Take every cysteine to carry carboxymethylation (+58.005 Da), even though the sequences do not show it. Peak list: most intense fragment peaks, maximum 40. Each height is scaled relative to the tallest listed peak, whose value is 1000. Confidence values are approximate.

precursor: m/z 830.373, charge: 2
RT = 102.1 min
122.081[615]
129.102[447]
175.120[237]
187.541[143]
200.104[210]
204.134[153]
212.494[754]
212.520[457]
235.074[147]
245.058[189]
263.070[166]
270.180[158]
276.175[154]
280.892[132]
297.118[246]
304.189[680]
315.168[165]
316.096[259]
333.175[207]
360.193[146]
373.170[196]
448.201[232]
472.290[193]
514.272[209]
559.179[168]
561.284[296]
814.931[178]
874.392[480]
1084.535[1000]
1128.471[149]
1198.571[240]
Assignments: [(175.120, "y1 +R"), (514.272, "y4 +THT"), (874.392, "y8"), (1084.535, "y10 +PL"), (1198.571, "y11 +N"), (263.070, "b2 +CT"), (245.058, "b2-H2O"), (316.096, "b3-H2O"), (559.179, "b5-NH3"), (1128.471, "b11-H2O"), (235.074, "a2")]
Potential peptides:
#1 CTAQNPLGSTDTHTR (90%)
Modified residues: only the fixed ones | Formula: C65H106N22O27S | Calculated mass: 1658.7318 Da | Matched intensity: 36% | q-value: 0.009

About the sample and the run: The study covers Callithrix jacchus and Mus musculus. Conditions of this sample: health: normal; time: adult; extract: postsynaptic density fraction. The protease here was trypsin. Spectra from Q Exactive HF-X, fragmentation method HCD.